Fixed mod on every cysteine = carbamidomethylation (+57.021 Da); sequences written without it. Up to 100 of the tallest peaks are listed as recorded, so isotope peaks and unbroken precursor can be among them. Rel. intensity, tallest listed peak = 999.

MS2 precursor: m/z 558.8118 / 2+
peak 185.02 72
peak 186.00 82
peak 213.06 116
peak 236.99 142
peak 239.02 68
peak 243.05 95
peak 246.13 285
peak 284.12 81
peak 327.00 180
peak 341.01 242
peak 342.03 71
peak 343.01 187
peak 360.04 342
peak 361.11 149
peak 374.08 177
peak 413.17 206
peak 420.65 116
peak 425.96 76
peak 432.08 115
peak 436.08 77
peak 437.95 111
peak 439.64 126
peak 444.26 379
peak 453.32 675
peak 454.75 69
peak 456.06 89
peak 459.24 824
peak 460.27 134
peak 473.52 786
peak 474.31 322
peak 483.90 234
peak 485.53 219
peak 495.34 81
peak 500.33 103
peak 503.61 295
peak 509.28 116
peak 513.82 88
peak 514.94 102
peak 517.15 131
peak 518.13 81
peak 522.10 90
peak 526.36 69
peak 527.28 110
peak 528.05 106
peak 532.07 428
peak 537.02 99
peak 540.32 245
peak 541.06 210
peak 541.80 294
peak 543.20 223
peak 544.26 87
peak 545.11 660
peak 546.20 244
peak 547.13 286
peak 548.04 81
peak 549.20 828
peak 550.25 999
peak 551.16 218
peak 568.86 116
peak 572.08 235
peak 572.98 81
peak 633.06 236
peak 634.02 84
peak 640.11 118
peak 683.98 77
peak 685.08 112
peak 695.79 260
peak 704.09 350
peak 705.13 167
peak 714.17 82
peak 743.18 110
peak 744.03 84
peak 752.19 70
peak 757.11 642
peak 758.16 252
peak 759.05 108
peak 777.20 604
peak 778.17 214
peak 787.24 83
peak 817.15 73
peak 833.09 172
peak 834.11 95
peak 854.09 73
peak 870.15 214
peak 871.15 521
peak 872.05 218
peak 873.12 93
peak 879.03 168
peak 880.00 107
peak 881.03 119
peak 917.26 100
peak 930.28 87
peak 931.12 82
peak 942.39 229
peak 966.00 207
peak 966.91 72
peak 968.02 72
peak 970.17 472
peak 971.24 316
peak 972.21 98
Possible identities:
  VALEACVKAR | 98%
Mods: only the fixed ones
Formula: C47H85N15O14S
Matched intensity: 17%
Bonds covered: 6 of 9
Observed mass: 1115.609 Da
Ion assignments: [(473.52, "y8++ or y4"), (871.15, "b8"), (704.09, "y6"), (246.13, "y2"), (633.06, "y5"), (942.39, "b9"), (872.05, "b8 13C"), (413.17, "b4"), (374.08, "y3"), (705.13, "y6 13C"), (743.18, "b7"), (634.02, "y5 13C"), (284.12, "b3"), (436.08, "b8++")]

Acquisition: Proteolytic enzyme: trypsin. Fragmented by CID. Fragments were measured at unit resolution, so match them within 0.5 m/z.